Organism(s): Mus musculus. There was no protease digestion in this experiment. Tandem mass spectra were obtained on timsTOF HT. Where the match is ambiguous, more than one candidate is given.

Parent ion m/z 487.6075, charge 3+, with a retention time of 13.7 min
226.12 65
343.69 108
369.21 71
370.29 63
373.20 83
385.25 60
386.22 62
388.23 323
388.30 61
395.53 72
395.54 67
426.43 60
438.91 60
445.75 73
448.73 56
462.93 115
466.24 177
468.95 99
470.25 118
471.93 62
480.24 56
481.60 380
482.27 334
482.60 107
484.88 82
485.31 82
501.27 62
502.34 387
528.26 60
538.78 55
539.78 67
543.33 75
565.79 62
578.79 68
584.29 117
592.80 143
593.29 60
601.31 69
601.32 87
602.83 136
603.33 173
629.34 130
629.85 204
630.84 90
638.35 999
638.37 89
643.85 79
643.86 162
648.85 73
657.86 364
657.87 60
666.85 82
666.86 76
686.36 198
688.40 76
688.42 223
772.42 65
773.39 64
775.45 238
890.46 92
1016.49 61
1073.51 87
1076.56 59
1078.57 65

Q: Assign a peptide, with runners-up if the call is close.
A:
1) GKAKWDSWNKLK, very strong, 99%

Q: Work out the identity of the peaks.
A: 343.69 [b6++], 385.25 [b4+], 386.22 [int(AKW)], 388.23 [y6++], 388.30 [y3+], 480.24 [b8++], 481.60 [precursor-H2O+++], 485.31 [y4-NH3+], 502.34 [y4+], 528.26 [b9-H2O++], 538.78 [y8++], 592.80 [b10-NH3++], 601.31 [b10++], 602.83 [y9++], 603.33 [y9++ 13C], 629.34 [y10-H2O++], 629.85 [y10-NH3++], 638.35 [y10++], 648.85 [b11-H2O++], 657.86 [b11++], 686.36 [b6+], 688.42 [y5+], 773.39 [b7+], 775.45 [y6+], 890.46 [y7+], 1073.51 [b9+], 1076.56 [y8+]

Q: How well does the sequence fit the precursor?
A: We calculate m/z 487.6051, so the error is +4.8 ppm.

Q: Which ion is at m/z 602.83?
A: The signal at m/z 602.83 corresponds to y9++, namely the last 9 residues (KWDSWNKLK), charge 2+.

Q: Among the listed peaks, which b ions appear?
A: b4, b6, b7, b8, b9, b10 and b11.

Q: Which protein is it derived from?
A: Acyl-CoA-binding protein (Dbi, P31786), residues 52 to 63.